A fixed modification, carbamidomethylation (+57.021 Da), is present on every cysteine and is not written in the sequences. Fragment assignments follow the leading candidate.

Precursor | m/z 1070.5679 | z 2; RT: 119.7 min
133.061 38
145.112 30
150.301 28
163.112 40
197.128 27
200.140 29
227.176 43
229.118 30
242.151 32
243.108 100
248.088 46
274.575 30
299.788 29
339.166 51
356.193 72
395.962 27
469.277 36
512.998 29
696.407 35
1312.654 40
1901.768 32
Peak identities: 133.061 (y1) | 248.088 (y2) | 243.108 (b2) | 356.193 (b3) | 469.277 (b4) | 696.407 (b6) | 1312.654 (b12) | 339.166 (b3-NH3) | 227.176 (internal IL) | 229.118 (internal ID) | 242.151 (internal QI)
Sequences that fit:
1. NQILNLTTDNANILLQIDN	probable
Elemental formula: C91H154N26O33
Calculated mass: 2139.1172 Da
Intensity explained: 63%
Bonds covered: 7 of 18
Organism: Homo sapiens
Observed mass: 2139.121 Da

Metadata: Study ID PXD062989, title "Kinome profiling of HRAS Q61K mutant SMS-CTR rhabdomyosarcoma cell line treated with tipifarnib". Biological source: Homo sapiens. Sample conditions: strain: SMS-CTR; material: rhabdomyosarcoma cell line; genotype: HRAS Q61K mutant; extract: multiplexed kinase inhibitor bead enrichment. Protease used: trypsin. Mass spectrometer Q Exactive HF, fragmentation HCD.